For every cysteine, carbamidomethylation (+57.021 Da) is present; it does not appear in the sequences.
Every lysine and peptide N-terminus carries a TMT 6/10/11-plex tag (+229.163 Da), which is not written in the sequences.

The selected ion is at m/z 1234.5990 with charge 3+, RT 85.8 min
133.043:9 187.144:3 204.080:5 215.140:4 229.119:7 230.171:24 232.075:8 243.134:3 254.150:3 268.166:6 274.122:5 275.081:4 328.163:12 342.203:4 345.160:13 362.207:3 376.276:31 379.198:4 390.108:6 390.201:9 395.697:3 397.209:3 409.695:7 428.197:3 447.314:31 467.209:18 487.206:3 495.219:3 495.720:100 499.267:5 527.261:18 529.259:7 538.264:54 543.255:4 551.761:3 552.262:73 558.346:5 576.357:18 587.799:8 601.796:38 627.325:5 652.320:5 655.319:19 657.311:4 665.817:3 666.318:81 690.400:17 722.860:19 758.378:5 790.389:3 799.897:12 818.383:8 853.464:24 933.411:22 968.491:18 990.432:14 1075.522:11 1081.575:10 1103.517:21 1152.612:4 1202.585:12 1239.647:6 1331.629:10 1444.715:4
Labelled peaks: 133.043 -> imm. C(cam), 187.144 -> int TI-CO, 204.080 -> int CA-CO, 215.140 -> int TI, 229.119 -> int VE, 230.171 -> tag ion, 232.075 -> int CA, 243.134 -> int EL, 274.122 -> int IC, 275.081 -> int CN, 328.163 -> b3++, 342.203 -> int LVE, 345.160 -> int ICA, 362.207 -> a1+, 376.276 -> y1+, 390.108 -> int CND, 390.201 -> b1+, 409.695 -> b4++, 447.314 -> y2+, 467.209 -> b5++, 487.206 -> b6-NH3++, 495.720 -> b6++, 499.267 -> a2+, 527.261 -> b2+, 543.255 -> b7-H2O++, 552.262 -> b7++, 558.346 -> y3-H2O+, 576.357 -> y3+, 601.796 -> b8++, 627.325 -> a3+, 655.319 -> b3+, 657.311 -> b9-H2O++, 666.318 -> b9++, 690.400 -> y4+, 722.860 -> b10++, 758.378 -> b11++, 790.389 -> a4+, 799.897 -> b12-H2O++, 818.383 -> b4+, 853.464 -> y5+, 933.411 -> b5+, 968.491 -> y6+, 990.432 -> b6+, 1075.522 -> a7+, 1081.575 -> y7+, 1103.517 -> b7+, 1152.612 -> y8+, 1202.585 -> b8+, 1239.647 -> y9+, 1331.629 -> b9+, 1444.715 -> b10+
Candidates:
* CHQYDGLVELATICALCNDSALDYNEAK (near certain, 99%)
Molecular formula: C152[13C]8H251N39[15N]2O53S3
Monoisotopic mass: 3700.7577 Da
Mass error: +4.7 ppm
Explained intensity: 88%
Cleavages seen: 20 of 27
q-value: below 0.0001
Protein match: Sarcoplasmic/endoplasmic reticulum calcium ATPase 2 (Atp2a2, O55143)
Location: 404-431
Taxon: Mus musculus
Measured neutral mass: 3700.775 Da

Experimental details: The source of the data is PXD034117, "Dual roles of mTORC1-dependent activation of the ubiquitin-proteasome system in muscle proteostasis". The biological material was derived from Mus musculus. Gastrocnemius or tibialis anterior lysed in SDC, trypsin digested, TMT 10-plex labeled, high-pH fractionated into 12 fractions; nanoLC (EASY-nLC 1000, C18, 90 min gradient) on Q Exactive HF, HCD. Recorded for this sample: material: skeletal muscle. Peptides were produced with trypsin as the protease. Mass spectrometer used: Q Exactive HF.